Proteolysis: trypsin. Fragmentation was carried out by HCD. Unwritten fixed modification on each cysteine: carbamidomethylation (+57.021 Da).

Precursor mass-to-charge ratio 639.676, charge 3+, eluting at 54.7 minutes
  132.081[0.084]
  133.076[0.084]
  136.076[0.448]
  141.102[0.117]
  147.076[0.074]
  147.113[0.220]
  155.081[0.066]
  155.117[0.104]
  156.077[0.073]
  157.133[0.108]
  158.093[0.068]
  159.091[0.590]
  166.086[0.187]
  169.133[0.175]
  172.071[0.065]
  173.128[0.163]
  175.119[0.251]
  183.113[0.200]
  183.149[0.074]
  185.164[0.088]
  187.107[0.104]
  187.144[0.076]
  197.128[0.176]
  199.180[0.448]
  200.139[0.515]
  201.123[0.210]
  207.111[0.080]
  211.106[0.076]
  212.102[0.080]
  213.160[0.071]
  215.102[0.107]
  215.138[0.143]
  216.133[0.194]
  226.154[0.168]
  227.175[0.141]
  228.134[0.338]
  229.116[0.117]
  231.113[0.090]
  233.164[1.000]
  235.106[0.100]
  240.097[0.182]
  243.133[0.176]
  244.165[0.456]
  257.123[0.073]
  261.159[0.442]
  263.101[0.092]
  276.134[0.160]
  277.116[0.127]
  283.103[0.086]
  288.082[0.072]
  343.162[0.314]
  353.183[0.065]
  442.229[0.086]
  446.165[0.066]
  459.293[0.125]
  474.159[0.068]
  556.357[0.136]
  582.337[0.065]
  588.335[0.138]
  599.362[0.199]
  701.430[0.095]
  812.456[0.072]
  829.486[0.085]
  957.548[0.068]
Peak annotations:
mz,ion
147.11,y1
244.17,y2
459.29,y4
588.34,y5
701.43,y6
829.49,y7
957.55,y8
261.16,b2
226.15,y2-H2O
812.46,y7-NH3
233.16,a2
288.08,int(DDG)
442.23,int(ESKP)
474.16,int(DDGW)
159.09,Imm-W
Matches:
  FLIIDDGWQQIESKPK | confident
Monoisotopic mass: 1916.0044 Da; Intensity explained: 34%; Bond coverage: 8 of 15; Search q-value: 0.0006